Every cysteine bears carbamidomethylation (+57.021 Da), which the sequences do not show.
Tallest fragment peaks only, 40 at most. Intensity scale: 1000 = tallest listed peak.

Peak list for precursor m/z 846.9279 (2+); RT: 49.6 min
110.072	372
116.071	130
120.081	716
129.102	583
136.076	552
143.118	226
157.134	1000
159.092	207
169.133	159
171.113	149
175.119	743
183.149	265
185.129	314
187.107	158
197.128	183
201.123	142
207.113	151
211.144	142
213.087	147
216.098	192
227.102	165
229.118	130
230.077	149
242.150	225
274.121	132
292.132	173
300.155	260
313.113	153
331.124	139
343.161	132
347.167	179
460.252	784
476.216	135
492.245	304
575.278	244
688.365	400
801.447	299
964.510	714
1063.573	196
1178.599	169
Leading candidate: ALDNTDVYILDLGDR
Probability correct: 99%
Mods: none
Molecular formula: C73H117N19O27
Precursor mass error: +2.7 ppm
Share of listed intensity explained: 63%
Backbone bonds with an ion: 11 of 14
Precursor neutral mass: 1691.841 Da
Annotation:
y1 175.119
y3 347.167
y4 460.252
y5 575.278
y6 688.365
y7 801.447
y8 964.510
y9 1063.573
y10 1178.599
b2 185.129
b3 300.155
a2 157.134
internal LG-28 143.118
internal LG 171.113
internal LD-28 201.123
internal NT 216.098
internal LD 229.118
internal DN 230.077
internal DNT-18 313.113
internal DNT 331.124
internal LDN 343.161
Imm-Y 136.076

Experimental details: Source species: Macrostomum lignano. Conditions of this sample: strain: DV1. Peptides were produced with trypsin as the protease. The mass spectrometer used was Q Exactive, with HCD as the fragmentation method.